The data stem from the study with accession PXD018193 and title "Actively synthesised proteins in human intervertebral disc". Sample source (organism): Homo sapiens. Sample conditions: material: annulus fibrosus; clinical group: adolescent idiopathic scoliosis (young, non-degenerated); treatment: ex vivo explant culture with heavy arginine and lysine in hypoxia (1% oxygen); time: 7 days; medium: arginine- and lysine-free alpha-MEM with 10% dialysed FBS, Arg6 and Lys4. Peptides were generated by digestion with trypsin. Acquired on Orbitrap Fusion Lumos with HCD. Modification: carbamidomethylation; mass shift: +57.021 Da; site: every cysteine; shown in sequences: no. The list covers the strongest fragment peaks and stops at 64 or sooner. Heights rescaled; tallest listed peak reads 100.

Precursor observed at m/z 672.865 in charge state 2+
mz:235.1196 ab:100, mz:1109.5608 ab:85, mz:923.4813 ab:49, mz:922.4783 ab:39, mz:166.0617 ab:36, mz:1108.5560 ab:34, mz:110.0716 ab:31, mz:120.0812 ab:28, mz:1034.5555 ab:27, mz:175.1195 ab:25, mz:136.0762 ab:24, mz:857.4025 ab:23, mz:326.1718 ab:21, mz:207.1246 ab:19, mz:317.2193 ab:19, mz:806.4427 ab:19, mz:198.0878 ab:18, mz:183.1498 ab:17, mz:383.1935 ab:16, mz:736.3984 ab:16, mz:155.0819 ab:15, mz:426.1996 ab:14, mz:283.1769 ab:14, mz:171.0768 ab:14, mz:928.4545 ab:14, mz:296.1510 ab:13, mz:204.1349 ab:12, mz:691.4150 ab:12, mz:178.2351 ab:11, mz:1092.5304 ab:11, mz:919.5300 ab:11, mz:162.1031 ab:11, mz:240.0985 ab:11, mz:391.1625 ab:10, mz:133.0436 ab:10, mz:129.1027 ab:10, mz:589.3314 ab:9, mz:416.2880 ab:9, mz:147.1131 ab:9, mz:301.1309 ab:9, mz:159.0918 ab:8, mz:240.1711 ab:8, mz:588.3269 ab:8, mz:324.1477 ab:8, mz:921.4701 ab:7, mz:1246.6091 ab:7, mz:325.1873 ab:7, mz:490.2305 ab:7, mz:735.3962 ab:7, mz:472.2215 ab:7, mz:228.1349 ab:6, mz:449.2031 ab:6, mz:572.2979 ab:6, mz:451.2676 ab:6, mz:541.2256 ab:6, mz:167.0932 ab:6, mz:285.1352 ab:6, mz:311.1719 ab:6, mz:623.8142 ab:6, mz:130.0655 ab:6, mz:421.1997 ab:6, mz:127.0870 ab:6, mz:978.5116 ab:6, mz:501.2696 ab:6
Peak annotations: 147.11 is y1, 204.13 is y2, 317.22 is y3, 416.29 is y4, 691.42 is y7, 806.44 is y8, 919.53 is y9, 1034.56 is y10, 198.09 is b2, 311.17 is b3, 426.20 is b4, 129.10 is y1-H2O, 283.18 is a3, 120.08 is Imm-F
First choice: (carb)-GPIDIDGFAVLGK 85% or none of these 15%
Molecular formula: C61H97N15O19
Intensity explained: 20%
Cleavages seen: 9 of 12
Protein: Collagen alpha-1(IX) chain (COL9A1, P20849)
Position in protein: 210-222
Organism: Homo sapiens
Precursor neutral mass: 1343.715 Da
Order not shown by the fragments: G1-P2, G7-A9